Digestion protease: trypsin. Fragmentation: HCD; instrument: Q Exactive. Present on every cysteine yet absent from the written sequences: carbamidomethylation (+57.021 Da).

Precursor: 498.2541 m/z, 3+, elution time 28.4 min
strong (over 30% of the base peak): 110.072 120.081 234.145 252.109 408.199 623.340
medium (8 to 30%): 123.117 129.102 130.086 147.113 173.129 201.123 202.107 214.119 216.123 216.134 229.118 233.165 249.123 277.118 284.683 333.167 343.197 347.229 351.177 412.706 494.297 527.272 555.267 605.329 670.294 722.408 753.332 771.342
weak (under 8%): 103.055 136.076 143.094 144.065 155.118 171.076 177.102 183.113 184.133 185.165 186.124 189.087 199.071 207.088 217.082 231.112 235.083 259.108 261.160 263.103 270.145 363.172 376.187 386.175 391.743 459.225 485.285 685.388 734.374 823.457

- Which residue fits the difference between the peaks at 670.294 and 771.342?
  That is a gap of 101.048, so it matches threonine (T) (residue mass 101.048).

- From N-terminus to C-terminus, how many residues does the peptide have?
  Residues: 13.

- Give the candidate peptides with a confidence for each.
  HNVGFDTVEFLSK (confidence 99%)

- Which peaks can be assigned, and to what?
  147.113,y1
234.145,y2
347.229,y3
494.297,y4
623.340,y5
722.408,y6
823.457,y7
252.109,b2
351.177,b3
408.199,b4
555.267,b5
670.294,b6
771.342,b7
386.175,b7^2
129.102,y1-18
130.086,y1-17
216.134,y2-18
605.329,y5-18
235.083,b2-17
333.167,b3-18
753.332,b7-18
527.272,a5
173.129,internal TV-28
183.113,internal TV-18
186.124,internal NV-28
189.087,internal DT-28
199.071,internal DT-18
201.123,internal TV
214.119,internal NV
217.082,internal DT
229.118,internal VE
233.165,internal FL-28
249.123,internal EF-28
259.108,internal EF-18
261.160,internal FL
263.103,internal FD
277.118,internal EF
376.187,internal VEF
110.072,Imm-H
120.081,Imm-F

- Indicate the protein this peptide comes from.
  Peptidyl-tRNA hydrolase (pth, A3DIQ1, Acetivibrio thermocellus), residues 29 to 41.

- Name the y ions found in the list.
  y1, y2, y3, y4, y5, y6 and y7.

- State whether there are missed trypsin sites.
  Zero missed sites.

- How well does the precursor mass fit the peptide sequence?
  Error +3.1 ppm vs. calculated m/z 498.2525.